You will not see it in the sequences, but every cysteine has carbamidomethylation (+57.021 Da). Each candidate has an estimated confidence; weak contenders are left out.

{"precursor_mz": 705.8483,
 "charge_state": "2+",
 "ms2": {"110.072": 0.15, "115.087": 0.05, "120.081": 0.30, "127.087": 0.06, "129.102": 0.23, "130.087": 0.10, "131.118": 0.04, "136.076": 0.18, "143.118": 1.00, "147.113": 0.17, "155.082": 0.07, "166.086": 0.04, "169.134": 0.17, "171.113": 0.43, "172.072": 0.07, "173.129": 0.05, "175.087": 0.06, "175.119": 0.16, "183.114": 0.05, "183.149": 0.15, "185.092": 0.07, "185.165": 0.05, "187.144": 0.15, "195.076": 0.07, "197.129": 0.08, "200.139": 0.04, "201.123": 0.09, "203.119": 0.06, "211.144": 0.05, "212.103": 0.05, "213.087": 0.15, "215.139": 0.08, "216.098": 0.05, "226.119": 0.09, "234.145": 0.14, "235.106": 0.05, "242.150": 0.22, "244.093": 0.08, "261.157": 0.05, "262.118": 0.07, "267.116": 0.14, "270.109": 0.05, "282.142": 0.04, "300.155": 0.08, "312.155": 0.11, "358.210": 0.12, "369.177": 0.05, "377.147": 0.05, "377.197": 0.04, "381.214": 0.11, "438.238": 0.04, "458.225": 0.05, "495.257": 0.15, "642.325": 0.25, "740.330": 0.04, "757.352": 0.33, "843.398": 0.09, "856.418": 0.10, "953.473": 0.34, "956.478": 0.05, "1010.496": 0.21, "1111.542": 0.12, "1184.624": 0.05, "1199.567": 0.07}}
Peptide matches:
* GIETGPVN(deam)FNFSK	confident, 99%
Calculated mass: 1409.6827 Da; Precursor mass error: -0.5 ppm; Matched intensity: 62%; Cleavages seen: 11 of 12; Measured neutral mass: 1409.682 Da; Residues the ladder does not order: G1-I2
Ions assigned: 147.113: y1 | 234.145: y2 | 381.214: y3 | 495.257: y4 | 642.325: y5 | 757.352: y6 | 856.418: y7 | 953.473: y8 | 1010.496: y9 | 1111.542: y10 | 171.113: b2 | 300.155: b3 | 458.225: b5 | 129.102: y1-H2O | 130.087: y1-NH3 | 740.330: y6-NH3 | 282.142: b3-H2O | 143.118: a2 | 127.087: int(GP-CO) | 155.082: int(GP) | 169.134: int(PV-CO) | 197.129: int(PV) | 235.106: int(FS) | 262.118: int(FN) | 312.155: int(PVN(deam)) | 369.177: int(GPVN(deam)) | 377.147: int(N(deam)FN) | 120.081: imm(F)

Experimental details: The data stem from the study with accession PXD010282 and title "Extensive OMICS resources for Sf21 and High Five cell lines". Species in the dataset: Spodoptera frugiperda and Trichoplusia ni. Sample conditions: strain: Sf21; material: cells; extract: tryptic peptides, high pH reversed-phase prefractionated; method: MaxQuant Andromeda peak list, HCD FTMS. Enzyme: trypsin. Multiply charged fragments may be listed at their singly charged m/z, since the data were charge-deconvoluted.